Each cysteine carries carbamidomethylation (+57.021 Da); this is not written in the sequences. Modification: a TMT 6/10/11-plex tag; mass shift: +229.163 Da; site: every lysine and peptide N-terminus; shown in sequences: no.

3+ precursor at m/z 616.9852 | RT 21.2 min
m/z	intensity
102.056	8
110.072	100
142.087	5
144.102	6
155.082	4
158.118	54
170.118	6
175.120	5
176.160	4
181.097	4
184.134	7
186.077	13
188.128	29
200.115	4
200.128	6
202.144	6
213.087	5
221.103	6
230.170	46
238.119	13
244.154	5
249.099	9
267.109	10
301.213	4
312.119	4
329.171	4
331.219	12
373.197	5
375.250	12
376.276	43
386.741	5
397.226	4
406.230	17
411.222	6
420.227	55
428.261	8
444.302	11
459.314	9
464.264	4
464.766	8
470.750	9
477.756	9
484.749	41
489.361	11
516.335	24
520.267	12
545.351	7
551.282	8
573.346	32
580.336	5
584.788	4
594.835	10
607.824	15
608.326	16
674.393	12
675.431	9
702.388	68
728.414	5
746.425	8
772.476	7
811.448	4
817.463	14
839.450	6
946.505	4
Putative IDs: {"TLEEHEAETGM(ox)K": "very strong, 99%"}
Modified residues: oxidation on M11; Calculated mass: 1847.9341 Da; Error: -0.2 ppm; Intensity explained: 61%; Bonds covered: 10 of 11; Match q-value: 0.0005; Precursor neutral mass: 1847.934 Da; Order not shown by the fragments: G10-M11
Annotation: 102.056 = immonium E, 110.072 = immonium H, 230.170 = intact tag, 249.099 = internal EH-H2O, 267.109 = internal EH, 331.219 = b1, 376.276 = y1, 411.222 = b5-H2O^2+, 420.227 = b5^2+, 444.302 = b2, 459.314 = y2-CH4SO, 484.749 = b6^2+, 516.335 = y3-CH4SO, 520.267 = b7^2+, 545.351 = a3, 573.346 = b3, 580.336 = y3, 584.788 = b8^2+, 674.393 = a4, 702.388 = b4, 746.425 = y5-CH4SO, 811.448 = a5, 817.463 = y6-CH4SO, 839.450 = b5, 946.505 = y7-CH4SO

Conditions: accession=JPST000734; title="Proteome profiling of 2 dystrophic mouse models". The sample was sourced from Mus musculus. The sample: strain: C57BL/6 background; material: tibialis anterior muscle; health: mixed: healthy and Duchenne muscular dystrophy models; multiplexed genotypes: wild type, mdx, mdx52 (3 mice each); fraction: IEF fraction 47. Proteins were subjected to digestion with trypsin. Instrument = Q Exactive; fragmentation = HCD.